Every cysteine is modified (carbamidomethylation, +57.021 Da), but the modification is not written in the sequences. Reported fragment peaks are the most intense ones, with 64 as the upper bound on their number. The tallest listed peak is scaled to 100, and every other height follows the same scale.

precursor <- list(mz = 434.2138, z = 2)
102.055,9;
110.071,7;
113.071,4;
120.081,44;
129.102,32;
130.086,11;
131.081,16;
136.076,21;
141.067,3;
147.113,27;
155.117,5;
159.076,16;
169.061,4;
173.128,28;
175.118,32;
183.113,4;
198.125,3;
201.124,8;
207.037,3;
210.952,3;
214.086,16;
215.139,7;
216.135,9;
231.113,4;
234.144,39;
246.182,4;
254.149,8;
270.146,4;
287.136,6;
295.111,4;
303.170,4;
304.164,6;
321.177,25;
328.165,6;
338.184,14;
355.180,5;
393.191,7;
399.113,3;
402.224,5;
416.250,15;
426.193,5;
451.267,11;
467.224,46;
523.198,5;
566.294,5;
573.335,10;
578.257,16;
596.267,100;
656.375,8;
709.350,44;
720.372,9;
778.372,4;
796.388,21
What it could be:
* ASIEYER, almost certain, 99%
Modifications: none
Elemental formula: C37H58N10O14
Calculated mass: 866.4134 Da
Mass error: -0.4 ppm
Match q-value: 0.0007
Protein: Mitochondrial outer membrane protein OM45 (OM45, P16547)
Peak annotations: 175.12 y1; 304.16 y2; 467.22 y3; 596.27 y4; 709.35 y5; 355.18 y5++; 796.39 y6; 159.08 b2; 287.14 y2-NH3; 578.26 y4-H2O; 778.37 y6-H2O; 141.07 b2-H2O; 254.15 b3-H2O; 131.08 a2; 173.13 int. SI-CO; 183.11 int. SI-H2O; 201.12 int. SI; 102.06 imm(E); 136.08 imm(Y)

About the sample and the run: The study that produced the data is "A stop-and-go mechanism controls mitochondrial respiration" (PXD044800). Source organism: Saccharomyces cerevisiae. The study asks how assembly of respiratory complex IV and ATP synthase (complex V) is coordinated in yeast mitochondria, identifying the protein Mra1 as a brake on complex IV assembly. Mitochondria from wild-type and knockout yeast were analysed by complexome profiling (blue-native gel slices) and by differential label-free proteomics of triplicate mitochondrial preparations. The sample: material: mitochondria. The peptides result from digestion with trypsin. Source instrument: Orbitrap Exploris 480.